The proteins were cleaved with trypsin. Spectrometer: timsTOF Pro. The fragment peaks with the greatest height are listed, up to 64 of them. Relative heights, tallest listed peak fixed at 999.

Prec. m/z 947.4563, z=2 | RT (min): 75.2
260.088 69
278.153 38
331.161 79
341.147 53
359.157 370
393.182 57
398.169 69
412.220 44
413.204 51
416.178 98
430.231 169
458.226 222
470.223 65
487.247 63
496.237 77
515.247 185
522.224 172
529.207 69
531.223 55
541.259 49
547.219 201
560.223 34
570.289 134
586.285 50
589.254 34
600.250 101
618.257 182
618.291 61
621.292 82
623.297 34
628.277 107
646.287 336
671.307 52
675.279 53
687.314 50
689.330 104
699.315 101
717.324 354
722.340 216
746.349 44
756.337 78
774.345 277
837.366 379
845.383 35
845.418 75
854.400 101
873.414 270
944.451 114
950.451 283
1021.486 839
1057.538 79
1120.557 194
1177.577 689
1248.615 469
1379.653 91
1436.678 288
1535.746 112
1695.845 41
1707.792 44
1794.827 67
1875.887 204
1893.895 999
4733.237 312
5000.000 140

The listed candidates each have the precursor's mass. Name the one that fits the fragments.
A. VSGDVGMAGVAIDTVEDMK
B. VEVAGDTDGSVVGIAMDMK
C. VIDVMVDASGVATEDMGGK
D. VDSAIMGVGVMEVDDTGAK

A; VSGDVGMAGVAIDTVEDMK.

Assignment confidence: secure
Identified fragments: 278.153 = y2, 393.182 = y3, 522.224 = y4, 621.292 = y5, 722.340 = y6, 837.366 = y7, 950.451 = y8, 1021.486 = y9, 1120.557 = y10, 1177.577 = y11, 1248.615 = y12, 1379.653 = y13, 1436.678 = y14, 1535.746 = y15, 1707.792 = y17, 854.400 = y17++, 1794.827 = y18, 359.157 = b4, 458.226 = b5, 515.247 = b6, 646.287 = b7, 717.324 = b8, 774.345 = b9, 873.414 = b10, 944.451 = b11, 1057.538 = b12, 341.147 = b4-H2O, 628.277 = b7-H2O, 699.315 = b8-H2O, 756.337 = b9-H2O, 331.161 = a4, 430.231 = a5, 618.291 = a7, 689.330 = a8, 746.349 = a9, 845.418 = a10, 1893.895 = prec, 260.088 = int(SGD)